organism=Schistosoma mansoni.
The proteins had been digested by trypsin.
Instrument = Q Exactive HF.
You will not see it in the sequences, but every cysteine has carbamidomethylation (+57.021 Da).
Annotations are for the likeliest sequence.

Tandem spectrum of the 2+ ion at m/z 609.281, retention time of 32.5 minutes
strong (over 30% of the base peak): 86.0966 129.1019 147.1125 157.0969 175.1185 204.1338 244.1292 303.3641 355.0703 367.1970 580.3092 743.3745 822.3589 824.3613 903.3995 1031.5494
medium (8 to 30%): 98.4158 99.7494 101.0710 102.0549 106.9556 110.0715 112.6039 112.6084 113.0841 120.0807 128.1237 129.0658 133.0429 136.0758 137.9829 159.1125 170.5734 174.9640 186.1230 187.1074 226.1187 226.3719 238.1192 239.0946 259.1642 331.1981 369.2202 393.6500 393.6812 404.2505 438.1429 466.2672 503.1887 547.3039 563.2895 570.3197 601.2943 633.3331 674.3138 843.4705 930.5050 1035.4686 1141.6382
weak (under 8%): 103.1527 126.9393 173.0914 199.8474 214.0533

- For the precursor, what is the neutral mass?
  That works out to 1216.547 Da: (m/z − 1.00728) × 2.

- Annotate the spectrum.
  y1 +K	147.1125
y2 +G	204.1338
y3 +Y	367.1970
y4 +V	466.2672
y5 +N	580.3092
y6 +Y	743.3745
y7 +C	903.3995
b2 +VG	157.0969
b3 +S	244.1292
y2-H2O	186.1230
y2-NH3	187.1074
b3-H2O	226.1187
a2	129.1019
int. CYN	438.1429
imm. C(cam)	133.0429
imm. Y	136.0758

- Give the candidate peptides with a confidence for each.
  VGSACYNVYGK
P(correct): 99%

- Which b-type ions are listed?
  b2 and b3.

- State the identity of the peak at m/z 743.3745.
  m/z 743.3745 corresponds to y6, i.e. the last 6 residues (YNVYGK), charge 1+.

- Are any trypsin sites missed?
  No.